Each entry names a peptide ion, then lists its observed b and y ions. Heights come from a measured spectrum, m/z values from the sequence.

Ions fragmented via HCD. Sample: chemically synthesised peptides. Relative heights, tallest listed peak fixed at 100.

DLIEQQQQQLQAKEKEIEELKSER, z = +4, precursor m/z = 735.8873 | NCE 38
175.119 57 y1
229.118 100 b2
304.162 8 y2
342.202 15 b3
381.211 2 y6^2+
391.194 34 y3
471.245 5 b4
502.275 10 y8^2+
519.289 27 y4
630.843 6 y10^2+
632.373 29 y5
695.365 3 y11^2+
727.362 3 b6
727.378 3 b18^3+
759.412 4 y12^2+
761.415 29 y6
770.392 5 b19^3+
776.410 7 b13^2+
794.931 5 y13^2+
890.458 35 y7
1003.542 24 y8
1132.584 15 y9
1260.679 9 y10

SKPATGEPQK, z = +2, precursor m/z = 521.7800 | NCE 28
147.113 6 y1
216.134 40 b2
372.224 8 y3
414.217 52 y8^2+
558.288 3 y5
659.336 8 y6
671.336 1 b7
730.373 5 y7
827.426 100 y8
896.447 1 b9

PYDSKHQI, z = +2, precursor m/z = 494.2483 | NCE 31
132.102 10 y1
260.160 12 y2
261.123 29 b2
376.150 23 b3
397.219 80 y3
428.701 33 b7^2+
445.722 17 y7^2+
591.277 13 b5
612.346 35 y5
727.373 100 y6
890.437 86 y7

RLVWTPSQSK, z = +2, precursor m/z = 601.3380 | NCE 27
147.113 52 y1
234.145 70 y2
270.192 3 b2
328.698 2 b5^2+
362.203 10 y3
369.261 16 b3
377.224 2 b6^2+
420.740 2 b7^2+
449.235 9 y4
484.769 1 b8^2+
528.285 19 b9^2+
546.288 64 y5
555.340 29 b4
647.336 21 y6
656.388 100 b5
833.415 8 y7
840.473 25 b7
932.484 3 y8
968.531 56 b8
1045.568 6 y9
1055.563 35 b9

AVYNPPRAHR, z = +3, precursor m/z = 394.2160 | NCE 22
171.113 7 b2
175.119 4 y1
367.214 7 y6^2+
424.236 8 y7^2+
505.768 100 y8^2+
555.302 7 y9^2+

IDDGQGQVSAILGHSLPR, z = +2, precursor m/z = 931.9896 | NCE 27
272.172 46 y2
472.288 17 y4
609.347 14 y5
666.368 57 y6
760.421 23 y15^2+
779.452 69 y7
813.374 11 b8
817.934 38 y16^2+
892.536 29 y8
963.573 34 y9
1050.605 100 y10
1149.674 54 y11
1277.732 13 y12
1334.754 37 y13

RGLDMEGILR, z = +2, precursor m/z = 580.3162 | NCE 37
175.119 100 y1
288.203 5 y2
327.214 4 b3
351.666 5 b6^2+
380.176 4 b7^2+
401.287 2 y3
442.241 64 b4
458.309 34 y4
573.281 9 b5
587.351 8 y5
702.324 16 b6
718.392 74 y6
759.345 55 b7
833.419 15 y7
872.429 41 b8
946.503 10 y8
985.514 19 b9
1003.524 40 y9

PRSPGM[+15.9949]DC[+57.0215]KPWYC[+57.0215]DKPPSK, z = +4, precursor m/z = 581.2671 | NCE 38
147.113 18 y1
186.120 2 y5^3+
214.629 4 y4^2+
234.145 13 y2
248.137 6 b5^2+
254.161 17 b2
321.655 7 b6^2+
331.198 24 y3
341.193 15 b3
379.169 7 b7^2+
416.205 5 y7^2+
428.250 100 y4
459.184 1 b8^2+
495.267 35 b5
497.737 3 y8^2+
523.231 7 b9^2+
556.345 18 y5
571.758 7 b10^2+
590.776 3 y9^2+
639.303 19 y10^2+
642.303 7 b6
664.797 10 b11^2+
671.372 13 y6
746.329 4 b12^2+
757.330 16 b7
826.344 7 b13^2+
831.403 19 y7
883.858 3 b14^2+
917.360 3 b8
994.466 10 y8
1045.455 5 b9
1180.546 4 y9
1277.598 4 y10

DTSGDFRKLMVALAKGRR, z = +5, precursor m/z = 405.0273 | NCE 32
175.119 23 y1
194.624 1 y3^2+
217.082 12 b2
234.157 2 y6^3+
257.836 3 y7^3+
258.672 5 y4^2+
290.859 1 y8^3+
294.190 28 y5^2+
331.220 1 y2
334.539 1 y9^3+
350.732 43 y6^2+
361.135 1 b4
372.234 1 y10^3+
386.251 100 y7^2+
388.242 11 y3
435.785 68 y8^2+
466.966 4 y12^3+
501.305 47 y9^2+
515.989 55 y13^3+
554.331 22 y14^3+
557.848 9 y10^2+
573.338 42 y15^3+
587.374 5 y5
602.349 11 y16^3+
621.895 3 y11^2+
700.458 1 y6
771.495 1 y7

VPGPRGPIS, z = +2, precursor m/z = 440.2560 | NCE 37
106.050 18 y1
197.128 5 b2
219.134 5 y2
282.666 1 b6^2+
313.685 2 y6^2+
316.187 1 y3
331.193 3 b7^2+
342.195 1 y7^2+
373.208 1 y4
390.722 53 y8^2+
507.304 1 b5
529.309 3 y5
564.325 3 b6
626.362 29 y6
661.378 1 b7
683.383 100 y7
774.462 2 b8
780.436 58 y8

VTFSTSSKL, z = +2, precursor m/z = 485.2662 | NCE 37
132.102 18 y1
201.123 78 b2
260.197 91 y2
347.229 53 y3
434.261 55 y4
535.309 46 y5
622.341 100 y6
769.409 57 y7
870.457 32 y8